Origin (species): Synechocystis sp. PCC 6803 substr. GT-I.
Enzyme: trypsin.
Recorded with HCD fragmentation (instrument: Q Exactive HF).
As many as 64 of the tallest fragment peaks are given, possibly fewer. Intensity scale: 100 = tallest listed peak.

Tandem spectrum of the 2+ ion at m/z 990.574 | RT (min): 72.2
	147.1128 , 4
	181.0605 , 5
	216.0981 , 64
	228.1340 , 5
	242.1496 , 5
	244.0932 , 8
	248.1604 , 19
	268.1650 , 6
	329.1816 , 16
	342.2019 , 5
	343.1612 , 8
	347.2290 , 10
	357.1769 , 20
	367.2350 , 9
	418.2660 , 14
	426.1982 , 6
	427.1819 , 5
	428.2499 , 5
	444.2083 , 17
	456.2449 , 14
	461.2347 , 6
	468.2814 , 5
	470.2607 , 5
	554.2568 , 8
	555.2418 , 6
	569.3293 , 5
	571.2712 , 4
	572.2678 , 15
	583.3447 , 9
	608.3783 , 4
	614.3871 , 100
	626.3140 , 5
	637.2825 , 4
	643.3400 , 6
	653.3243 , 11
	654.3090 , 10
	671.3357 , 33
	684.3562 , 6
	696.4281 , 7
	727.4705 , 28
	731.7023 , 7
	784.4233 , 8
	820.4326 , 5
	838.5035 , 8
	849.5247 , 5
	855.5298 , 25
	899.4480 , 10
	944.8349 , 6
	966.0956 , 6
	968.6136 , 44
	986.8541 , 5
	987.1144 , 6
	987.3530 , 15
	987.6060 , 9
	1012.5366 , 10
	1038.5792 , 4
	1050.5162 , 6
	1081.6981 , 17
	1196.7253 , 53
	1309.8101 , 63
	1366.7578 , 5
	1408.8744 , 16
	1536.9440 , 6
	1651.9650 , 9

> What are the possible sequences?
SQLDQVIDILQLPVAVTK (99%)

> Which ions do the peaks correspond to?
147.1128  y1
248.1604  y2
347.2290  y3
418.2660  y4
614.3871  y6
727.4705  y7
855.5298  y8
968.6136  y9
1081.6981  y10
1196.7253  y11
1309.8101  y12
1408.8744  y13
1536.9440  y14
1651.9650  y15
216.0981  b2
329.1816  b3
444.2083  b4
572.2678  b5
671.3357  b6
784.4233  b7
899.4480  b8
1012.5366  b9
1366.7578  b12
838.5035  y8-NH3
696.4281  y13-NH3 2+
426.1982  b4-H2O
427.1819  b4-NH3
554.2568  b5-H2O
555.2418  b5-NH3
653.3243  b6-H2O
654.3090  b6-NH3
643.3400  a6
228.1340  QV internal
242.1496  QL internal
244.0932  DQ internal
268.1650  PVA internal
342.2019  IDI internal
343.1612  DQV internal
357.1769  QLD internal
367.2350  PVAV internal
456.2449  LDQV internal
468.2814  PVAVT internal
470.2607  DILQ internal